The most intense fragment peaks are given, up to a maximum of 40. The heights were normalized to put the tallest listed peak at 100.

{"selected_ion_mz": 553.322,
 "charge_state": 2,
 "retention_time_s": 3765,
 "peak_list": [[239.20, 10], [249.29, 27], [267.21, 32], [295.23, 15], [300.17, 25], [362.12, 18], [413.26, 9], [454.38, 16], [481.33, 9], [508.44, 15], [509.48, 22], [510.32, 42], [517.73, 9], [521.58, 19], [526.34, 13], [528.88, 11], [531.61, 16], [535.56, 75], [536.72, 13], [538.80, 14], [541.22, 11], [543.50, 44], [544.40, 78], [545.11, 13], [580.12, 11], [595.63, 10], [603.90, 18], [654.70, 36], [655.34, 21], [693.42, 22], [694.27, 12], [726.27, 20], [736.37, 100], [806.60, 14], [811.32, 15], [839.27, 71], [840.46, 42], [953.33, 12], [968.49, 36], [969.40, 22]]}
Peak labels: 300.17 = y2, 413.26 = y3, 526.34 = y4, 655.34 = y5, 726.27 = y6, 839.27 = y7, 968.49 = y8, 267.21 = b2, 580.12 = b5, 693.42 = b6, 953.33 = b8, 362.12 = b3-H2O, 239.20 = a2, 544.40 = parent-H2O^2, 694.27 = b6 M+1, 840.46 = y7 M+1, 969.40 = y8 M+1
Best match: HELAEIIFK(+6.02)
Confidence: very high
Elemental formula: C46[13C]6H82N12O14
Theoretical neutral mass: 1104.6275 Da
Intensity explained: 45%
Source protein: Small ribosomal subunit protein uS17m (Mrps17, Q9CQE3)
Position in protein: 79-87
Taxon: Mus musculus
Measured neutral mass: 1104.629 Da
Residues whose order the peaks leave open: none

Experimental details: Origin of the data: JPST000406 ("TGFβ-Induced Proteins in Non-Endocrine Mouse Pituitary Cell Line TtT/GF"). Sample source (organism): Mus musculus. The digesting enzyme was trypsin. The mass spectrometer was LTQ Orbitrap. Expect fragment mass errors of up to 0.5 m/z.